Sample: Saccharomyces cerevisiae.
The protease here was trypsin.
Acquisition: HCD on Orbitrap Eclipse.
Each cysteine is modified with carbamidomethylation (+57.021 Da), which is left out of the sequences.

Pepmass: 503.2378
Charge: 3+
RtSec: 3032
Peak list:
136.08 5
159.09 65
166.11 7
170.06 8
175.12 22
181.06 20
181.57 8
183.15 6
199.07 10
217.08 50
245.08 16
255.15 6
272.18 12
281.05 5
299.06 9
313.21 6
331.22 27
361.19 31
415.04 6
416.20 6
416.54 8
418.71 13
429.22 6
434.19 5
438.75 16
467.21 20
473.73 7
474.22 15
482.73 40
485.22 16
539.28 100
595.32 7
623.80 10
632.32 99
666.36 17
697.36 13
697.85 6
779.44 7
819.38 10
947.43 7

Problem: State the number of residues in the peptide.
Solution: Length: 11 residues.

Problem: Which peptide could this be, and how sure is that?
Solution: DEWLQDQFDRR
Match confidence: 99%
Other candidates: nothing close

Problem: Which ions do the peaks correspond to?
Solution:
- y1, 175.12
- y2, 331.22
- y2^2, 166.11
- y5^2, 361.19
- y6^2, 418.71
- y7^2, 482.73
- y8^2, 539.28
- y9^2, 632.32
- b2, 245.08
- y2-H2O, 313.21
- y3-NH3, 429.22
- y6-NH3, 819.38
- y7-NH3, 947.43
- y7-H2O^2, 473.73
- y7-NH3^2, 474.22
- y9-NH3^2, 623.80
- a2, 217.08
- W immonium, 159.09

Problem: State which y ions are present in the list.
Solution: y1, y2, y5, y6, y7, y8 and y9.